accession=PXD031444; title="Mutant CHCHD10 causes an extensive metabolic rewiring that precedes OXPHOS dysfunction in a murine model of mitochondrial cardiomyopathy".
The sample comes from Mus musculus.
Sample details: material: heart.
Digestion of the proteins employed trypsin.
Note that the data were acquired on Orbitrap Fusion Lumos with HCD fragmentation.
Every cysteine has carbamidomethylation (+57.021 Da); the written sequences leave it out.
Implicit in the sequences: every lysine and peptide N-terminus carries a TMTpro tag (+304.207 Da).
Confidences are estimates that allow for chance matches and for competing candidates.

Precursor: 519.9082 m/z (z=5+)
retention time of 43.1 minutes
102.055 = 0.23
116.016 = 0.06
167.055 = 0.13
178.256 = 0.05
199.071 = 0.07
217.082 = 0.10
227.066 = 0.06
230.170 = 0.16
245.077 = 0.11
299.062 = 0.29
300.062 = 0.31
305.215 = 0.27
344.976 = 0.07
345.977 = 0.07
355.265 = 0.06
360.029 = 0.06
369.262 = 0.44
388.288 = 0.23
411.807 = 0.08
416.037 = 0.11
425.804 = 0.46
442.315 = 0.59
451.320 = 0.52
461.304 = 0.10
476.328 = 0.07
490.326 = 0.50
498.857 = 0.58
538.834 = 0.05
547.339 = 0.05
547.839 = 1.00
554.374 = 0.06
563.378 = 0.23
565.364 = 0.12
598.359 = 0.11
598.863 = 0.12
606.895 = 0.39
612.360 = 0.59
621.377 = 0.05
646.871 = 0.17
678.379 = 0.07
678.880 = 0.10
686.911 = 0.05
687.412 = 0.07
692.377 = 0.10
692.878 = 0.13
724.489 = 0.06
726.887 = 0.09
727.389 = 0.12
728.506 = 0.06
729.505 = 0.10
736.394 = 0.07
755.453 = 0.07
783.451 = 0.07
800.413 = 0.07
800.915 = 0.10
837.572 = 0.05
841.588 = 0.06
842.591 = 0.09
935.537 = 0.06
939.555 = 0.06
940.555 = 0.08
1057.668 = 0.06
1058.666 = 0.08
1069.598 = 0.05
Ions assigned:
mz,ion
451.320,y1
442.315,y2 2+
498.857,y3 2+
563.378,y4 2+
606.895,y5 2+
686.911,y6 2+
369.262,b1 2+
425.804,b2 2+
490.326,b3 2+
547.839,b4 2+
612.360,b5 2+
692.377,b6 2+
800.413,b8 2+
554.374,y4-H2O 2+
538.834,b4-H2O 2+
726.887,b7-H2O 2+
199.071,int. SE-H2O
217.082,int. SE
227.066,int. ED-H2O
245.077,int. ED
102.055,immonium E
305.215,tag ion
687.412,y6 2+ 13C
692.878,b6 2+ 13C
727.389,b7-H2O 2+ 13C
800.915,b8 2+ 13C
Putative peptide: KLEDECSELKK
Estimated confidence: very strong
Modifications: only the fixed ones
Calculated monoisotopic mass: 2594.5096 Da
Precursor mass error: -1.9 ppm
Share of listed intensity explained: 66%
Cleavages seen: 10 of 10
Observed mass: 2594.505 Da